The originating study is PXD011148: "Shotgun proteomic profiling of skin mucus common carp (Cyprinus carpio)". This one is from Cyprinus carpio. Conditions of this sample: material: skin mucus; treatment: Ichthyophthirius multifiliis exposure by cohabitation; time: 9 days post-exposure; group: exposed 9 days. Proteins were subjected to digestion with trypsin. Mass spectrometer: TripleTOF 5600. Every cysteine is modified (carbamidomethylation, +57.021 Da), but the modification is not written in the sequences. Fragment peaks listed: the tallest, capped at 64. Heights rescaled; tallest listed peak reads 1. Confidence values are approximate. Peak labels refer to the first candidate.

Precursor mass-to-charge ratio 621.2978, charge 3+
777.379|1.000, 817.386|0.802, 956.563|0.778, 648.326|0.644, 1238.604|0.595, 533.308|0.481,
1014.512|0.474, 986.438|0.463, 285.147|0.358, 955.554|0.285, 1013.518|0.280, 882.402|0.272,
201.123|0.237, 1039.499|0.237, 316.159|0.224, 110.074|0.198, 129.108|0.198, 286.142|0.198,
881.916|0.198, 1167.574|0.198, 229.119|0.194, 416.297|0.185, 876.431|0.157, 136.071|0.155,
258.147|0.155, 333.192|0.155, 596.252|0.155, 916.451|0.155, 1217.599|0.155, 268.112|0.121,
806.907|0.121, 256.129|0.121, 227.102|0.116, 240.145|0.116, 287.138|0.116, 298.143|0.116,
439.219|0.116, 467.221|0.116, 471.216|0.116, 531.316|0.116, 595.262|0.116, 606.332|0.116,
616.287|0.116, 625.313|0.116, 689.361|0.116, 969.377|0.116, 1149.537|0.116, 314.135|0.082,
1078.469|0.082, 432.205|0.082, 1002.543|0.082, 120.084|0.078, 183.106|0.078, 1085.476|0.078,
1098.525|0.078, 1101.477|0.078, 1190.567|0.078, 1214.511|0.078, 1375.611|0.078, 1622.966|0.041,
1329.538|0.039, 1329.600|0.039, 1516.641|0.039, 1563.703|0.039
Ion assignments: 333.192 (y3), 533.308 (y5), 648.326 (y6), 777.379 (y7), 876.431 (y8), 1039.499 (y9), 1167.574 (y10), 1238.604 (y11), 817.386 (y15++), 881.916 (y16++), 229.119 (b2), 286.142 (b3), 986.438 (b9), 1329.600 (b12), 316.159 (y3-NH3), 1149.537 (y10-H2O), 201.123 (a2), 258.147 (a3), 110.074 (Imm-H)
Leading candidate: VEGNSHAQYVEDSITGR
Estimated confidence: near certain
Precursor mass error: +6.1 ppm
Share of listed intensity explained: 49%
Bond coverage: 11 of 16
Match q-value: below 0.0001
Measured neutral mass: 1860.872 Da